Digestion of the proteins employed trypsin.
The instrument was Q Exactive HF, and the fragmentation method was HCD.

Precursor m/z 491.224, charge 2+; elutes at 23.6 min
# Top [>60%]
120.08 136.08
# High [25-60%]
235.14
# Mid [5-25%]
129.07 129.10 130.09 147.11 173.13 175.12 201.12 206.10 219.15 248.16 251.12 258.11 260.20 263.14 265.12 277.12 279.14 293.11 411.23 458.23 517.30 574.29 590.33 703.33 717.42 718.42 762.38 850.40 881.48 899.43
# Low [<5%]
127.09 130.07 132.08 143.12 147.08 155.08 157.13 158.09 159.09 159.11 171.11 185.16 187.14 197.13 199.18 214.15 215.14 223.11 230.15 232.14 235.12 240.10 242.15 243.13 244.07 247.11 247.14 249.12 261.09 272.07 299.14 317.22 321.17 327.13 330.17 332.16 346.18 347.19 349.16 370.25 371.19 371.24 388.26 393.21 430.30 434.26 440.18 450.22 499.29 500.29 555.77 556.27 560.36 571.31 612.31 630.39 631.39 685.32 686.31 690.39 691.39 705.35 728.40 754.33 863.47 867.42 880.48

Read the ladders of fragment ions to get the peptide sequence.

Taking the precursor at m/z 491.224 with its charge of 2+, we get a neutral mass of 980.433 Da.

Stepping through the y ions from the C-terminus, beginning from water plus a proton (19.018):
y1 147.11: +128.09 = K
y2 248.16: +101.05 = T
y3 411.23: +163.07 = Y
y4 574.29: +163.06 = Y
y5 703.33: +129.04 = E
y6 850.40: +147.07 = F
Difference between MH+ and the last y ion: 131.04 = M

Match: MFEYYTK, calculated mass 980.431 Da.

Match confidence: firm
Annotated peaks: imm. F (120.08), y1-H2O+ (129.10), y1-NH3+ (130.09), imm. Y (136.08), y1+ (147.11), y2-H2O+ (230.15), int YT-H2O (247.11), y2+ (248.16), int FE-CO (249.12), a2+ (251.12), int YT (265.12), int FE (277.12), y4-NH3++ (279.14), int EY (293.11), int YY-CO (299.14), int YY (327.13), y3-H2O+ (393.21), y3+ (411.23), int FEY (440.18), y4-H2O+ (556.27), y4+ (574.29), y5-H2O+ (685.32), y5+ (703.33), y6+ (850.40)